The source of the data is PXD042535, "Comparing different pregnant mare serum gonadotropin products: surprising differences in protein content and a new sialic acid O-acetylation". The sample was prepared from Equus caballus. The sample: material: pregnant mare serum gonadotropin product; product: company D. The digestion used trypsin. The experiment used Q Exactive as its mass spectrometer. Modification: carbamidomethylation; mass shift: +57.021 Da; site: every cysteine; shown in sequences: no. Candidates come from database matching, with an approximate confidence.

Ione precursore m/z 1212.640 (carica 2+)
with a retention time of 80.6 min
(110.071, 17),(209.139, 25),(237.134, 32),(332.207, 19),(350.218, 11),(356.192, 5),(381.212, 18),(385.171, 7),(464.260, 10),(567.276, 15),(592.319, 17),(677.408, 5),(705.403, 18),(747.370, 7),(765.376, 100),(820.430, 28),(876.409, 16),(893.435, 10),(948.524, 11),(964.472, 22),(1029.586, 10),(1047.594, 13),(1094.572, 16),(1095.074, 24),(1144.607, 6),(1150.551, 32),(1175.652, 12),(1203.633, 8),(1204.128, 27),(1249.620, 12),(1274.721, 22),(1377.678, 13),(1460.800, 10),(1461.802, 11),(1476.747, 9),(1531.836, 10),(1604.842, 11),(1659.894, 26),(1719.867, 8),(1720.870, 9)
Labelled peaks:
* 381.212 = y3 +SFK
* 567.276 = y5 +GE
* 765.376 = y7 +PT
* 893.435 = y8 +Q
* 964.472 = y9 +A
* 1150.551 = y10 +W
* 1249.620 = y11 +V
* 1377.678 = y12 +Q
* 1476.747 = y13 +V
* 1604.842 = y14 +K
* 1719.867 = y15 +D
* 1094.572 = y19++
* 237.134 = b2 +HV
* 350.218 = b3 +L
* 464.260 = b4 +N
* 592.319 = b5 +Q
* 705.403 = b6 +I
* 820.430 = b7 +D
* 948.524 = b8 +K
* 1047.594 = b9 +V
* 1175.652 = b10 +Q
* 1274.721 = b11 +V
* 1460.800 = b12 +W
* 1531.836 = b13 +A
* 1659.894 = b14 +Q
* 747.370 = y7-H2O
* 876.409 = y8-NH3
* 332.207 = b3-H2O
* 1029.586 = b9-H2O
* 209.139 = a2
* 677.408 = a6
* 1203.633 = p-H2O++
* 1204.128 = p-NH3++
* 356.192 = int. LNQ
* 385.171 = int. PTGE
* 110.071 = imm H
* 1095.074 = y19++ isotope
* 1461.802 = b12 isotope
* 1720.870 = y15 isotope
Assignment: HVLNQIDKVQVWAQPTGESFK, near certain
PTMs: none
Elemental formula: C110H170N30O32
Intensity explained: 99%
Cleavages seen: 15 of 20
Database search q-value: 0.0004